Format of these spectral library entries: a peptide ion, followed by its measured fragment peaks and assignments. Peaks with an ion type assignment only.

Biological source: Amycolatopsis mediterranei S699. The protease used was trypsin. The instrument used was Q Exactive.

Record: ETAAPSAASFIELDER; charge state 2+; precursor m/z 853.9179
175.119	7	y1
185.092	13	int PS
213.087	13	b2-H2O
238.118	30	int APS-H2O
256.129	7	int APS
284.124	41	b3-H2O
302.135	31	b3
304.162	31	y2
327.166	20	int AAPS
355.162	7	b4-H2O
532.272	5	y4
661.315	8	y5
667.830	16	y12^2
921.459	6	y7
1008.501	27	y8
1079.545	25	y9
1150.564	8	y10
1237.608	12	y11
1334.657	100	y12
Match confidence: firm, 99%

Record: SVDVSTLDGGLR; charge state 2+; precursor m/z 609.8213
86.097	24	imm. L/I
159.113	100	a2
175.119	15	y1
187.108	67	b2
215.102	9	int VD
284.124	4	b3-H2O
302.134	73	b3
373.209	9	a4
401.203	5	b4
402.246	38	y4
517.271	19	y5
630.355	14	y6
731.405	21	y7
818.435	80	y8
917.504	19	y9
1014.518	5	y10-H2O
1032.531	54	y10
Match confidence: firm, 99%